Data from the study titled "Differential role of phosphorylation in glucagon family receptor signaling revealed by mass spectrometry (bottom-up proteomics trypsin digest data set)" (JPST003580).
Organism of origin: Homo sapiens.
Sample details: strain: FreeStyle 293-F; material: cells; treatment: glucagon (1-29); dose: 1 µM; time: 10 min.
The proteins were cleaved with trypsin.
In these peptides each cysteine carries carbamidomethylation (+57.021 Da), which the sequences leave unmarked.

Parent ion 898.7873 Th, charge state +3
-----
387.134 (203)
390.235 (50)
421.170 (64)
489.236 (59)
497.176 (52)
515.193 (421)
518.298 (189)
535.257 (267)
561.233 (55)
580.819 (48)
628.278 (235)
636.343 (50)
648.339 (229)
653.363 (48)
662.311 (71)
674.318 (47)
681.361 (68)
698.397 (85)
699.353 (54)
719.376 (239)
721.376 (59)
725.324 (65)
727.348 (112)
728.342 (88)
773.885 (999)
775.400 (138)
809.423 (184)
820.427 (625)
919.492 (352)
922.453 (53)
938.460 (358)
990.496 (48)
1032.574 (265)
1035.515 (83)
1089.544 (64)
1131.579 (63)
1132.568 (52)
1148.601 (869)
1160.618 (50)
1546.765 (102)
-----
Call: YLLQYQEPIPCEQLVTALCDIK
Conf.: 0.99
Molecular formula: C121H192N28O37S2; Calculated monoisotopic mass: 2693.3445 Da; Share of listed intensity explained: 86%; Backbone bonds with an ion: 14 of 21; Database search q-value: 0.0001; Protein: Proteasome subunit alpha type-4 (PSMA4, P25789); Location: 97-118; Organism: Homo sapiens; Neutral mass: 2693.340 Da; Residues whose order the peaks leave open: Y1-L3, P10-E12, C19-K22
Marked peaks: 535.257 = y4, 648.339 = y5, 719.376 = y6, 820.427 = y7, 919.492 = y8, 1032.574 = y9, 580.819 = y10²⁺, 1546.765 = y13, 773.885 = y13²⁺, 390.235 = b3, 518.298 = b4, 681.361 = b5, 809.423 = b6, 938.460 = b7, 1035.515 = b8, 1148.601 = b9, 636.343 = y11-H2O²⁺, 1131.579 = b9-NH3, 653.363 = a5, 387.134 = internal PCE, 421.170 = internal YQE, 515.193 = internal PCEQ, 628.278 = internal PCEQL, 725.324 = internal PIPCEQ, 727.348 = internal PCEQLV